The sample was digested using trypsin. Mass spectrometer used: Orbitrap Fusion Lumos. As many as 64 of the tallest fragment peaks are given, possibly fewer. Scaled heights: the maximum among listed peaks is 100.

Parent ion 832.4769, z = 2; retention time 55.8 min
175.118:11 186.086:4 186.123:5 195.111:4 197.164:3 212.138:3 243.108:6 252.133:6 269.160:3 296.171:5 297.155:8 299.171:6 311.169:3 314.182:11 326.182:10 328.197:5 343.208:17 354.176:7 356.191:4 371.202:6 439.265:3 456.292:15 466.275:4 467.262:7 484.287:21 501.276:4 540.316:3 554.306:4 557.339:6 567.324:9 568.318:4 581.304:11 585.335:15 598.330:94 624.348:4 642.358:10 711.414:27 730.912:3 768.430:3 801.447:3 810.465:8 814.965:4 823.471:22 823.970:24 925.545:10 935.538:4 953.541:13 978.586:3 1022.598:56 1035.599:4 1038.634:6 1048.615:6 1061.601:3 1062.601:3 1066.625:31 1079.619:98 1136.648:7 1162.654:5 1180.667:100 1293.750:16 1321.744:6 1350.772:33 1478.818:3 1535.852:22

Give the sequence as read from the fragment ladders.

For precursor m/z 832.4769 and charge 2+: neutral mass 1662.939 Da.

y series, C-terminal end first, starting from the mass of water plus a proton (19.018):
y1 175.118: +156.100 = R
y3 343.208: +168.090 = a gap (could be A + P, in either order)
y5 501.276: +158.068 = a gap (could be A + S, or G + T, in either order)
y6 598.330: +97.054 = P
y7 711.414: +113.084 = L/I
y9 925.545: +214.131 = a gap (could be L/I + T, in either order)
y10 1022.598: +97.053 = P
y11 1079.619: +57.021 = G
y12 1180.667: +101.048 = T
y13 1293.750: +113.083 = L/I
y14 1350.772: +57.022 = G
y15 1478.818: +128.046 = Q
y16 1535.852: +57.034 = G
Step from the final y ion to the whole peptide (MH+): 128.09 = K

b series | from N-terminus | start H+ (1.007):
b2 186.123: +185.116 = a gap (could be G + K, in either order)
b3 314.182: +128.059 = Q
b4 371.202: +57.020 = G
b5 484.287: +113.085 = L/I
b6 585.335: +101.048 = T
b7 642.358: +57.023 = G
b(n) 953.541: +311.183 = a gap, left open
b(n) 1066.625: +113.084 = L/I
b(n) 1321.744: +255.119 = a gap, left open
Interval from the last b ion to the full peptide (MH+ less H2O): 324.19 = a gap, left open

Sequence with mass gaps: KGQGLTGP[214.131 Da]LP[158.068 Da][168.090 Da]R. Each L may be isoleucine.

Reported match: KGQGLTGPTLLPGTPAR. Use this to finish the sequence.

The gap of 214.131 is TL, calculated 214.132.
The gap of 158.068 is GT, calculated 158.069.
The gap of 168.090 is PA, calculated 168.090.
The whole peptide comes to 1662.942 Da, against 1662.939 measured.

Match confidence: very high, 99%
Fragment matches: 175.118 (y1), 186.086 (int(GQ)), 186.123 (b2), 243.108 (int(GQG)), 296.171 (b3-H2O), 297.155 (b3-NH3), 299.171 (int(QGL)), 314.182 (b3), 326.182 (y3-NH3), 343.208 (y3), 354.176 (b4-NH3), 356.191 (int(GQGL)), 371.202 (b4), 456.292 (a5), 466.275 (b5-H2O), 467.262 (b5-NH3), 484.287 (b5), 501.276 (y5), 540.316 (y11++), 557.339 (a6), 567.324 (b6-H2O), 581.304 (y6-NH3), 585.335 (b6), 598.330 (y6), 624.348 (b7-H2O), 642.358 (b7), 711.414 (y7), 730.912 (y15-H2O++), 768.430 (y16++), 823.471 (parent-H2O++), 823.970 (parent-NH3++), 925.545 (y9), 935.538 (b10-H2O), 953.541 (b10), 1022.598 (y10), 1038.634 (a11), 1048.615 (b11-H2O), 1061.601 (y11-H2O), 1062.601 (y11-NH3), 1066.625 (b11), 1079.619 (y11), 1162.654 (y12-H2O), 1180.667 (y12), 1293.750 (y13), 1321.744 (b14), 1350.772 (y14), 1478.818 (y15), 1535.852 (y16)